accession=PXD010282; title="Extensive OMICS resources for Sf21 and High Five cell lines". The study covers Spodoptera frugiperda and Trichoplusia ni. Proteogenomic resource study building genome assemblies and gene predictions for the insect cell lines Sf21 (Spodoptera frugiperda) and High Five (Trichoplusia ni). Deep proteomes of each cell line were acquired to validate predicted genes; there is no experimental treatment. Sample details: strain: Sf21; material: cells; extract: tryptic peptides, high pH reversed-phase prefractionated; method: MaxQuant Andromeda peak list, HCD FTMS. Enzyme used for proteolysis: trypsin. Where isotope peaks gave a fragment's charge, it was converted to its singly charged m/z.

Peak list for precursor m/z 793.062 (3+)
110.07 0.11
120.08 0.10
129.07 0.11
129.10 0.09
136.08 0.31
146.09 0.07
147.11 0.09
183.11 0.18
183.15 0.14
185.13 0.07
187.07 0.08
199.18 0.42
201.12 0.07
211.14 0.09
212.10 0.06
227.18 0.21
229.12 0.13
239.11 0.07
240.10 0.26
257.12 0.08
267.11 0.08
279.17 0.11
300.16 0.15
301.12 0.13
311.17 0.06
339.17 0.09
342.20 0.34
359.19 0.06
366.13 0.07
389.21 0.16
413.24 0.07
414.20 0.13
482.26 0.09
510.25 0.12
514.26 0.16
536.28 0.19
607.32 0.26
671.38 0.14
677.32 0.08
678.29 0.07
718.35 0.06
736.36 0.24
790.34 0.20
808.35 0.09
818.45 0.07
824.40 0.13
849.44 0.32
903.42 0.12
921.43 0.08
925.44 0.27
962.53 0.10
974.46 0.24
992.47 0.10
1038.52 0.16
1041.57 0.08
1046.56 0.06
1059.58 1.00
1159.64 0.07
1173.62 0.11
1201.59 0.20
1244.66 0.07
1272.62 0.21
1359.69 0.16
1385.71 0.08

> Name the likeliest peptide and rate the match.
QQVSSYDLALAYLTFYHETK
How sure: confident

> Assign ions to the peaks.
110.07: imm H
120.08: imm F
129.10: y(1)-H2O
136.08: imm Y
147.11: y(1)
239.11: b(2)-H2O
240.10: b(2)-NH3
257.12: b(2)
300.16: int. DLA
339.17: y(5)++
359.19: y(3)-H2O
366.13: int. SYD
413.24: int. DLAL
514.26: y(4)
677.32: y(5)
790.34: b(7)-H2O
808.35: b(7)
824.40: y(6)
903.42: b(8)-H2O
921.43: b(8)
925.44: y(7)
974.46: b(9)-H2O
992.47: b(9)
1038.52: y(8)
1201.59: y(9)
1272.62: y(10)
1385.71: y(11)

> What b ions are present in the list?
b2, b7, b8 and b9.

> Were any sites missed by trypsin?
No missed sites.

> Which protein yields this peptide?
SFRICE_010156 (SFRICE_010156, A0A2H1VU05, Spodoptera frugiperda), residues 734 to 753 (not unique: other genes encoding it, 1).

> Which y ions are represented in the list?
y1, y4, y5, y6, y7, y8, y9, y10 and y11.